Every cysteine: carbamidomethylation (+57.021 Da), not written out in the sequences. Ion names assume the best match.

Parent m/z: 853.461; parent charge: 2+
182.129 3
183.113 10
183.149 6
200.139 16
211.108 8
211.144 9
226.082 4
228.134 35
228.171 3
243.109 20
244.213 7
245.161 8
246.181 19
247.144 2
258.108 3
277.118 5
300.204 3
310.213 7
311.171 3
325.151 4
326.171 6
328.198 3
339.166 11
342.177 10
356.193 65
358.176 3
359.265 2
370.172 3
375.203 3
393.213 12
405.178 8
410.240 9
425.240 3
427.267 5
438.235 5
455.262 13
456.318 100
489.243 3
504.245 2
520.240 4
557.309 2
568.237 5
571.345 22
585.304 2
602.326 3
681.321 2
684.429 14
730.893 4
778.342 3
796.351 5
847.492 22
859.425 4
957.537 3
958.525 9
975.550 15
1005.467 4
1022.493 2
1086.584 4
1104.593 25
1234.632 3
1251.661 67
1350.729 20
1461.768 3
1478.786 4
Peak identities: 183.15 = PI-CO internal, 200.14 = a2+, 211.11 = b2-NH3+, 211.14 = PI internal, 228.13 = b2+, 228.17 = y2-H2O+, 243.11 = NQ internal, 246.18 = y2+, 247.14 = VF internal, 258.11 = EQ internal, 277.12 = FE internal, 310.21 = PIV internal, 326.17 = IDP internal, 328.20 = a3+, 339.17 = b3-NH3+, 342.18 = NQV internal, 356.19 = b3+, 359.27 = y3+, 375.20 = QVF internal, 405.18 = FEQ internal, 425.24 = DPIV internal, 427.27 = a4+, 438.24 = b4-NH3+, 455.26 = b4+, 456.32 = y4+, 489.24 = NQVF internal, 504.25 = QVFE internal, 520.24 = QYID internal, 568.24 = FEQY internal, 571.35 = y5+, 585.30 = b5-NH3+, 602.33 = b5+, 684.43 = y6+, 730.89 = y12-H2O++, 847.49 = y7+, 859.43 = b7+, 957.54 = y8-H2O+, 958.53 = y8-NH3+, 975.55 = y8+, 1005.47 = b8-NH3+, 1022.49 = b8+, 1086.58 = y9-H2O+, 1104.59 = y9+, 1234.63 = y10-NH3+, 1251.66 = y10+, 1350.73 = y11+, 1461.77 = y12-NH3+, 1478.79 = y12+
Top hit: LNQVFEQYIDPIVK
Estimated confidence: confident
Mods: none
Formula: C80H124N18O23
Matched intensity: 88%
Bonds covered: 11 of 13
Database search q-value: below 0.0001
Protein match: Nitrogen fixation protein NifU (EHI_049620, A0A8U0WQ51)
Residues: 249-262
Species: Entamoeba histolytica
Precursor neutral mass: 1704.907 Da
Stretches of unproven order: L1-N2, V13-K14

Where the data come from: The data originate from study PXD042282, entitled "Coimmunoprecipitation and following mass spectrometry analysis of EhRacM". Organism(s): Entamoeba histolytica HM-1:IMSS. Proteins were proteolysed with trypsin. The data come from Orbitrap Fusion Lumos.